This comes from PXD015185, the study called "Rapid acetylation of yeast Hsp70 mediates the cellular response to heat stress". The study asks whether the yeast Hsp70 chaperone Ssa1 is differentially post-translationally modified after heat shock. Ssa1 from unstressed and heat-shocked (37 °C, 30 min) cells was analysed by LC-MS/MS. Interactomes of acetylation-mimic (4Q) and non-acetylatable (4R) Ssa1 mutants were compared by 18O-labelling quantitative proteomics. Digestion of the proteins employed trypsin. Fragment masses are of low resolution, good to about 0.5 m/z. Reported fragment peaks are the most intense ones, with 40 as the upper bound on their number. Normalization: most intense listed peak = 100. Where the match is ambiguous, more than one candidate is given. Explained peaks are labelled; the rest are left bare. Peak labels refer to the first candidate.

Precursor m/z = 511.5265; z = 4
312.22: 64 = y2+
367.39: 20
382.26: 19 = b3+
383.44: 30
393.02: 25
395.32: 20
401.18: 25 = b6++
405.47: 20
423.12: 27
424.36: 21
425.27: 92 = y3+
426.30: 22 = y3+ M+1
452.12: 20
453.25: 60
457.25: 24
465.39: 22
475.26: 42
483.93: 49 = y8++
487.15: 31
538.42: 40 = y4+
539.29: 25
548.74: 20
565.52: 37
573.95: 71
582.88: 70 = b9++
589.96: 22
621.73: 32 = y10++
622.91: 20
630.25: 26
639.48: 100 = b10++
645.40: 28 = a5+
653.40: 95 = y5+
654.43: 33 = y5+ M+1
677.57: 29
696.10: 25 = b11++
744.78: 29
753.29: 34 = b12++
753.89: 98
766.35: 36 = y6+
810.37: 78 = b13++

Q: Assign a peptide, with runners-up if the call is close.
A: KRPYQQEM[Oxidation]SLLDILHR, 99%

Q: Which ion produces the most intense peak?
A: m/z 639.48 is assigned as b10++, that is, the first 10 residues (KRPYQQEMSL), charge 2+.

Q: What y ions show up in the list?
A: y2, y3, y4, y5, y6, y8 and y10.

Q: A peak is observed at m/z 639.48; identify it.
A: At m/z 639.48: b10++, corresponding to the first 10 residues (KRPYQQEMSL), charge 2+.